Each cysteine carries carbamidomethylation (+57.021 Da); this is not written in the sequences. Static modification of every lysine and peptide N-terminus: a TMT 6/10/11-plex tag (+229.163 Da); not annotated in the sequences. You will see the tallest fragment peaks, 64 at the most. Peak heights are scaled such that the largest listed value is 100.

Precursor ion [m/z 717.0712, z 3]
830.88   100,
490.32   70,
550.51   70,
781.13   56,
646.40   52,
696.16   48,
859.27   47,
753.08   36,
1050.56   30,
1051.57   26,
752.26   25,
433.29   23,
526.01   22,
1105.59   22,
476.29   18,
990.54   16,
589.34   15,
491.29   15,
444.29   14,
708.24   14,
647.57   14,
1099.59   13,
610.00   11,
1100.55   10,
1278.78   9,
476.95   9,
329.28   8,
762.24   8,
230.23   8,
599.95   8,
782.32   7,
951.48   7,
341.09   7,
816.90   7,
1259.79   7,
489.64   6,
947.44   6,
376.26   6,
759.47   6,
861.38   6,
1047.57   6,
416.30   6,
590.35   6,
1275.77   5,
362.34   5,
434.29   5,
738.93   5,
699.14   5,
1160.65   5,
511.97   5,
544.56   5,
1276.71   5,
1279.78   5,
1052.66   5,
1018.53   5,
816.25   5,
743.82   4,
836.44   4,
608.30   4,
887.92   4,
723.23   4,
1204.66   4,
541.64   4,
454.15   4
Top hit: HIGAN(+0.98)IDVPAGDIGVGGK
Assignment confidence: 0.98
Molecular formula: C89[13C]8H159N23[15N]2O29; Calculated mass: 2148.1945 Da; Precursor mass error: -1.3 ppm; Bonds covered: 13 of 17; Protein match: Glutamate dehydrogenase (PAPYR_6291, A0ABQ8UHX7); Measured neutral mass: 2148.192 Da
Peak identities:
362.34,b5++
376.26,y1
416.30,y2-NH3
433.29,y2
434.29,y2 iso1
476.29,b7++
490.32,y3
491.29,y3 iso1
526.01,b8++
550.51,y10++
589.34,y4
599.95,y11++
608.30,b4
610.00,b10++
646.40,y5
647.57,y5 iso1
696.16,b12++
752.26,b13++
759.47,y6
781.13,b14++
830.88,b15++
836.44,b6
859.27,b16++
951.48,b7
1050.56,b8
1051.57,b8 iso1
1099.59,y10
1100.55,y10 iso1
1275.77,b11
1276.71,b11 iso1

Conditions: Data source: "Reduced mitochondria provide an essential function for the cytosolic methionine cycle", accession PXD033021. The sample originates from Paratrimastix pyriformis. Cleaved with trypsin. Instrument: Orbitrap Fusion (fragmentation by CID). Fragment masses are of low resolution, good to about 0.5 m/z.